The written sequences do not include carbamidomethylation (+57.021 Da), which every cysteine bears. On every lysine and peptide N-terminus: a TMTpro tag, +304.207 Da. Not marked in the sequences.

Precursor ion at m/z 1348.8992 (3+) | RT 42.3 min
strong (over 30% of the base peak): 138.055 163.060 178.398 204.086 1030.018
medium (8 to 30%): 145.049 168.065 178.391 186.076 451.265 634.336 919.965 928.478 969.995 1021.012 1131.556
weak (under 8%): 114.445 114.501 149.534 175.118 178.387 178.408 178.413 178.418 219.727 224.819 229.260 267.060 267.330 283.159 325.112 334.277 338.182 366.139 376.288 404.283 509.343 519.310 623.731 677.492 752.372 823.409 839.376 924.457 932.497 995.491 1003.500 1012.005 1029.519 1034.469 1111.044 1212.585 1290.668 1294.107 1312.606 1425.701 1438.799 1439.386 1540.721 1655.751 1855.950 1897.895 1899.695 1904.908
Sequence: VDDLN[+2188.7398]ATAWDLYR (prob. 90%)
PTMs: an N-glycan of composition HexNAc2Hex11 on N5 | Calculated monoisotopic mass: 4043.6835 Da | Precursor error: -1.9 ppm | Share of listed intensity explained: 56% | Backbone bonds with an ion: 11 of 12 | Protein match: Aminopeptidase Y (APE3, P37302) | Location: 81-93 | Taxon: Saccharomyces cerevisiae | Observed mass: 4043.676 Da | Order taken from the database: L4-N5
Marked peaks:
| m/z | ion |
|---|---|
| 138.055 | HexNAc fragment oxonium |
| 168.065 | HexNAc-2H2O oxonium |
| 175.118 | y1 |
| 186.076 | HexNAc-H2O oxonium |
| 204.086 | HexNAc oxonium |
| 338.182 | y2 |
| 366.139 | HexHexNAc oxonium |
| 376.288 | a1 |
| 404.283 | b1 |
| 451.265 | y3 |
| 519.310 | b2 |
| 634.336 | b3 |
| 752.372 | y5 |
| 823.409 | y6 |
| 924.457 | y7 |
| 928.478 | Y0++ |
| 932.497 | b6 |
| 995.491 | y8 |
| 1030.018 | Y1++ |
| 1131.556 | Y2++ |
| 1212.585 | Y3++ |
| 1290.668 | b9 |
| 1855.950 | Y0 |

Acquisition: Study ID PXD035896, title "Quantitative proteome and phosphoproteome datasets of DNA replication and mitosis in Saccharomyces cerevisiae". The sample under study is from Saccharomyces cerevisiae. The sample: strain: W303; material: cells; genotype: wild type; medium: YEPD (yeast extract, peptone, glucose); method: TMT isobaric labelling. Digestion of the proteins employed trypsin. Acquired with HCD fragmentation.